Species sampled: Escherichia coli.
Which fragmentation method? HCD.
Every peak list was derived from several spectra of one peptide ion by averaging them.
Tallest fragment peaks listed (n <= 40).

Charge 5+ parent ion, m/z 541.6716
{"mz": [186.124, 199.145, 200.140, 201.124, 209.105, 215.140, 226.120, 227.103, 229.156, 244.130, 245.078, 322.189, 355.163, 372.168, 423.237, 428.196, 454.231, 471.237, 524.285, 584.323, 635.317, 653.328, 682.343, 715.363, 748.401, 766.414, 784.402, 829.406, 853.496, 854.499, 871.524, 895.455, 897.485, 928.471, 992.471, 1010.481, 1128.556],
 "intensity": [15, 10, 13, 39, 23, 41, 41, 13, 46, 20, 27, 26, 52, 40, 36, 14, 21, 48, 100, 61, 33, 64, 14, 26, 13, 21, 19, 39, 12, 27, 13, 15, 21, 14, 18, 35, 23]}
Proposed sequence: AHYVLMNVEAPQEVIDELETTFR (0.99)
Bonds covered: 15 of 22; From protein: Small ribosomal subunit protein bS6 (rpsF, P02358); Taxon: Escherichia coli; Order taken from the database: A1-H2, E9-A10, P11-I15, F22-R23
Ion assignments:
209.105  b2
226.120  internal PQ
245.078  internal DE
322.189  y2
355.163  internal PQE
372.168  b3
423.237  y3
454.231  internal PQEV
471.237  b4
524.285  y4
584.323  b5
635.317  y5-H2O
653.328  y5
682.343  internal PQEVID
715.363  b6
748.401  y6-H2O
766.414  y6
829.406  b7
895.455  y7
928.471  b8
992.471  y8-H2O
1010.481  y8
1128.556  b10